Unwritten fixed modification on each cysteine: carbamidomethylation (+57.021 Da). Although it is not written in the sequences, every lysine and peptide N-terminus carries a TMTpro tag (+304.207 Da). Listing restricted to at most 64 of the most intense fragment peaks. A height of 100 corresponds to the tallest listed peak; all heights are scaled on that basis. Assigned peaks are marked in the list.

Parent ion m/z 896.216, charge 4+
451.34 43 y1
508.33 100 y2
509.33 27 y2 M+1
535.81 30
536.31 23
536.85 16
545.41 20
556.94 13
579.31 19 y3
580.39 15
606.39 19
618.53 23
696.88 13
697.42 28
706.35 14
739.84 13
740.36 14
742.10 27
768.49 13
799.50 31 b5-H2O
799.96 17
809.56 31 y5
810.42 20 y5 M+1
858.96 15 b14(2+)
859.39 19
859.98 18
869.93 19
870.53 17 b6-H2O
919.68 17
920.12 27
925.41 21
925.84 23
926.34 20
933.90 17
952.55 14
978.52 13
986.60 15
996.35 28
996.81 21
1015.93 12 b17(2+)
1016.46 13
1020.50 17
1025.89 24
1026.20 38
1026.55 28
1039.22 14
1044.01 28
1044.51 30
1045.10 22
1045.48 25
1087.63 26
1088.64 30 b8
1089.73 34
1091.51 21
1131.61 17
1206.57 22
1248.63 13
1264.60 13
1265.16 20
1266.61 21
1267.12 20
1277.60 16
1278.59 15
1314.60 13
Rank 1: ALQSLATVFSSSGYQGETDLNDAITEAGK - 0.90
PTMs: only the fixed ones
Theoretical neutral mass: 3580.8394 Da
Bonds covered: 7 of 28
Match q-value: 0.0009
Protein: Sorting nexin-9 (SNX9, Q9Y5X1)
Residues whose order the peaks leave open: A1-V8, F9-Y14, Q15-E17, T18-I24, T25-E26

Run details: Sample species: Homo sapiens. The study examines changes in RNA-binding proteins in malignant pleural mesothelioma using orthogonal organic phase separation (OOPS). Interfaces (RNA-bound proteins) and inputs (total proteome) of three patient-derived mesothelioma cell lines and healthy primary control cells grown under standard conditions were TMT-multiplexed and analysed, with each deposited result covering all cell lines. Digestion enzyme: trypsin. These are CID spectra acquired on Orbitrap Fusion Lumos. Fragments were measured at unit resolution, so match them within 0.5 m/z.